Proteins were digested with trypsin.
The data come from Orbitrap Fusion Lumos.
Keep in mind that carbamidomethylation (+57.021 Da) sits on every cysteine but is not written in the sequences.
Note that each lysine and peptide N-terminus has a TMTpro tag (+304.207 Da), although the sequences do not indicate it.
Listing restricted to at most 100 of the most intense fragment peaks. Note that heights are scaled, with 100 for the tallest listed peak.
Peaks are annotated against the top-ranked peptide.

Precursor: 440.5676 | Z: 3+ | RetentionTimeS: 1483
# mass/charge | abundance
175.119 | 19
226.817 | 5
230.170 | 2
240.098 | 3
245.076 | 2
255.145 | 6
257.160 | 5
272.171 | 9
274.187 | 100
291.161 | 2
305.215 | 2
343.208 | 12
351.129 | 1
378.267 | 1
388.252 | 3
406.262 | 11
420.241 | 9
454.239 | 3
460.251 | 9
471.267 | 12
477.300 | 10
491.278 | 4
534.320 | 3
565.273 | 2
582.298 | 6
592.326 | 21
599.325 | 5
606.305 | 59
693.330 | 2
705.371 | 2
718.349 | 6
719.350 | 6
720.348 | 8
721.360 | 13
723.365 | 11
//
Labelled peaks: 175.119 [y1] | 255.145 [y2-NH3] | 272.171 [y2] | 305.215 [tag ion] | 343.208 [y3] | 378.267 [a1] | 406.262 [b1] | 454.239 [y4-NH3] | 471.267 [y4] | 477.300 [b2] | 582.298 [y5-NH3] | 592.326 [b3] | 599.325 [y5]
Match: TADEQQAPR (99%)
Formula: C48[13C]7H91N15[15N]2O20; Calculated monoisotopic mass: 1318.6802 Da; Mass error: +0.6 ppm; Matched intensity: 31%; Bond coverage: 8 of 8; Neutral mass: 1318.681 Da; Order not fixed by the main ion series: none